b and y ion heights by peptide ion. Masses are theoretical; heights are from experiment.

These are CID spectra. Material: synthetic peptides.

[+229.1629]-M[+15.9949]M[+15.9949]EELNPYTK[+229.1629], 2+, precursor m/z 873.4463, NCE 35
376.2757 19 y1
377.2056 12 b1
477.3234 18 y2
524.2410 2 b2
640.3867 3 y3
653.2836 9 b3
737.4395 100 y4
782.3262 11 b4
851.4824 33 y5
895.4103 11 b5
964.5665 28 y6
1009.4532 38 b6
1093.6091 22 y7
1106.5060 2 b7
1222.6517 8 y8
1269.5693 6 b8
1369.6871 6 y9
1370.6169 11 b9

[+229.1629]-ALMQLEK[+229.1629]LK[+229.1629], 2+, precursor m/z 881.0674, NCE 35
301.2073 41 b1
376.2757 70 y1
414.2914 63 b2
488.3338 5 y4 2+
489.3598 39 y2
544.8758 8 y5 2+
545.3318 74 b3
608.9051 13 y6 2+
636.8911 56 b7 2+
673.3904 76 b4
674.4254 37 y7 2+
693.4332 57 b8 2+
730.9674 56 y8 2+
786.4745 63 b5
846.6177 100 y3
915.5171 70 b6
975.6603 76 y4
1088.7444 62 y5
1216.8030 53 y6
1272.7750 53 b7
1347.8434 71 y7
1385.8590 69 b8
1460.9275 43 y8

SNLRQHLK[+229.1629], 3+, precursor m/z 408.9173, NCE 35
188.6415 2 y1 2+
202.0822 10 b2
245.1835 5 y2 2+
313.7130 15 y3 2+
315.1663 8 b3
368.6961 74 b6 2+
376.2757 100 y1
377.7423 32 y4 2+
425.2381 31 b7 2+
455.7928 24 y5 2+
471.2674 5 b4
489.3598 69 y2
512.3349 61 y6 2+
569.3563 10 y7 2+
599.3260 10 b5
626.4187 2 y3
736.3849 18 b6

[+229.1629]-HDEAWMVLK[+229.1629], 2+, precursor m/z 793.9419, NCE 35
367.2291 28 b1
376.2757 50 y1
434.7112 3 b5 2+
482.2561 100 b2
488.7962 2 y6 2+
489.3598 57 y2
500.2314 3 b6 2+
549.7656 1 b7 2+
588.4282 47 y3
606.3077 1 b8 2+
610.8310 4 y8 2+
611.2986 55 b3
682.3358 38 b4
719.4687 52 y4
868.4151 39 b5
905.5480 42 y5
976.5851 46 y6
999.4556 46 b6
1098.5239 58 b7
1105.6277 88 y7
1211.6080 49 b8
1220.6547 52 y8

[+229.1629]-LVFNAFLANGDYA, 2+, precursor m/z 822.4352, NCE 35
253.1183 7 y2
343.2543 10 b1
368.1452 2 y3
425.1667 7 y4
442.3227 19 b2
539.2096 21 y5
589.3911 14 b3
610.2467 50 y6
703.4340 12 b4
723.3308 48 y7
774.4711 100 b5
870.3992 14 y8
921.5396 74 b6
941.4363 14 y9
1034.6237 88 b7
1055.4792 5 y10
1105.6608 90 b8
1202.5476 10 y11
1219.7036 24 b9
1276.7251 2 b10
1301.6161 10 y12
1391.7521 24 b11

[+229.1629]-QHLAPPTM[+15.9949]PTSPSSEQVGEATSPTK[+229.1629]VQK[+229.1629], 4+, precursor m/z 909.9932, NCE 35
376.2757 1 y1
487.7847 1 b7 2+
495.2877 2 b2
561.3024 3 b8 2+
579.8842 4 y6 2+
603.4027 1 y3
608.3718 5 b3
609.8287 2 b9 2+
623.4002 3 y7 2+
654.0421 1 y14 3+
660.3526 2 b10 2+
673.9240 4 y8 2+
679.4089 40 b4
703.8686 3 b11 2+
709.4426 3 y9 2+
744.4143 8 y17 3+
773.9639 5 y10 2+
776.4617 1 b5
795.9110 2 b13 2+
802.4746 20 y11 2+
807.1075 2 y19 3+
839.4270 26 b14 2+
852.0088 8 y12 2+
873.5144 3 b6
888.4703 17 y21 3+
916.0381 2 y13 2+
954.5037 1 y23 3+
960.6606 1 y4
967.9776 3 b16 2+
974.5621 2 b7
980.5594 14 y14 2+
986.8547 100 y24 3+
1010.5337 3 y25 3+
1012.1901 1 b25 3+
1017.5118 8 b17 2+
1024.0754 4 y15 2+
1046.0226 1 b18 2+
1048.2284 2 y26 3+
1067.5914 1 y16 2+
1110.5438 2 b19 2+
1116.1178 18 y17 2+
1121.5975 7 b8
1159.6338 14 y18 2+
1196.5862 2 b21 2+
1210.1577 2 y19 2+
1240.1023 2 b22 2+
1258.6841 26 y20 2+
1332.2018 1 y21 2+
1406.7300 2 b11

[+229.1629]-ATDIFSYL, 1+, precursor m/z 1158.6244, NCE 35
402.2550 5 b2
517.2819 100 b3
630.3660 54 b4
757.3767 1 y6
777.4344 42 b5
864.4664 31 b6
1027.5298 11 b7

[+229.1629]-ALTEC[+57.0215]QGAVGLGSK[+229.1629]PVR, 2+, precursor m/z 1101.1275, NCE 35
371.2401 8 y3
414.2914 17 b2
515.3391 14 b3
571.3664 3 y9 2+
635.3956 3 y11 2+
644.3817 32 b4
699.4249 2 y12 2+
728.4980 11 y4
779.4402 15 y13 2+
804.4123 16 b5
815.5300 10 y5
872.5515 49 y6
894.4854 4 y15 2+
916.0110 18 b14 2+
932.4709 27 b6
951.0275 19 y16 2+
964.5374 3 b15 2+
985.6356 16 y7
989.4924 22 b7
1014.0716 18 b16 2+
1042.6571 100 y8
1060.5294 68 b8
1141.7255 30 y9
1159.5979 42 b9
1212.7626 11 y10
1216.6194 16 b10
1269.7841 44 y11
1329.7034 16 b11
1386.7249 9 b12
1397.8427 12 y12
1473.7568 3 b13
1557.8733 27 y13
1686.9159 14 y14
1787.9635 19 y15
1831.0148 12 b14
1901.0476 12 y16

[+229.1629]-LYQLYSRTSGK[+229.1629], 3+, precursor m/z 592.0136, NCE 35
343.2543 18 b1
376.2757 9 y1
432.7587 4 y6 2+
433.2972 31 y2
506.3176 11 b2
514.2903 9 y7 2+
520.3292 36 y3
570.8323 24 y8 2+
577.3320 100 b7 2+
621.3769 49 y4
634.3762 36 b3
671.3718 4 b9 2+
699.8826 2 b10 2+
716.3933 84 y10 2+
747.4603 38 b4
910.5236 16 b5
997.5556 4 b6
1027.5734 2 y7

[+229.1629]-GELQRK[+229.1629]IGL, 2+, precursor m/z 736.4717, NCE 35
287.1917 6 b1
407.2426 2 b5 2+
416.2343 24 b2
472.3161 6 y6 2+
529.3184 38 b3
585.8716 53 b6 2+
593.3795 5 y8 2+
642.4136 85 b7 2+
657.3769 58 b4
659.4653 62 y4
670.9244 100 b8 2+
813.4780 16 b5
815.5665 10 y5
943.6250 8 y6
1056.7091 18 y7
1185.7517 6 y8
1283.8199 2 b7